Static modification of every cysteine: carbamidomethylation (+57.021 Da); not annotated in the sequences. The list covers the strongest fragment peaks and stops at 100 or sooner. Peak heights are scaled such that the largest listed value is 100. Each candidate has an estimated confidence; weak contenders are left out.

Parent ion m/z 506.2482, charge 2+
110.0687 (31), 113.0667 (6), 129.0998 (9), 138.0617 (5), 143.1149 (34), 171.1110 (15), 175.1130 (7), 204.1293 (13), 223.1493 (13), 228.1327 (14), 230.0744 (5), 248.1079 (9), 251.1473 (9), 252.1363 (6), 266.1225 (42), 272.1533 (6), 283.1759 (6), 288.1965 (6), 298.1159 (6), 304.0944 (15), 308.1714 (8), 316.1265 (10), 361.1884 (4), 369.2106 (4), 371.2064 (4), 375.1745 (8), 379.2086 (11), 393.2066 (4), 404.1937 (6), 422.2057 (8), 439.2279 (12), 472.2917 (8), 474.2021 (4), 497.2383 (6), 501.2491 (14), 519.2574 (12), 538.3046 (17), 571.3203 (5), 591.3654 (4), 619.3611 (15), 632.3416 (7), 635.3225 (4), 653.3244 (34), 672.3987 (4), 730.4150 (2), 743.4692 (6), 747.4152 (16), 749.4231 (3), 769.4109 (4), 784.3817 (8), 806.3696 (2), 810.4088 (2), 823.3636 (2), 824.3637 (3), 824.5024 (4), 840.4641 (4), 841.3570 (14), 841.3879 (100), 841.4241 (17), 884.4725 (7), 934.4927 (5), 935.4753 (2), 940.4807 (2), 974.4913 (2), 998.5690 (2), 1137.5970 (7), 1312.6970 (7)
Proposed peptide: AVGMDVYTR, 0.99
Mods: none
Elemental formula: C43H70N12O14S
Mass error: -3.6 ppm
Matched intensity: 34%
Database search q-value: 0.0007
Peak identities:
841.3879 y(7)
653.3244 y(5)
538.3046 y(4)
171.1110 b(2)
304.0944 int(GMD)
228.1327 b(3)
439.2279 y(3)
422.2057 y(3)-NH3
497.2383 precursor-H2O(2+)
635.3225 y(5)-H2O
474.2021 b(5)
824.3637 y(7)-NH3
823.3636 y(7)-H2O

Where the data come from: Experimental condition: organism: Mycobacterium bovis BCG; medium: Sauton medium; extract: SDS-PAGE gel band, in-gel trypsin digest. Proteins were digested with trypsin. Instrument of acquisition: TripleTOF 5600.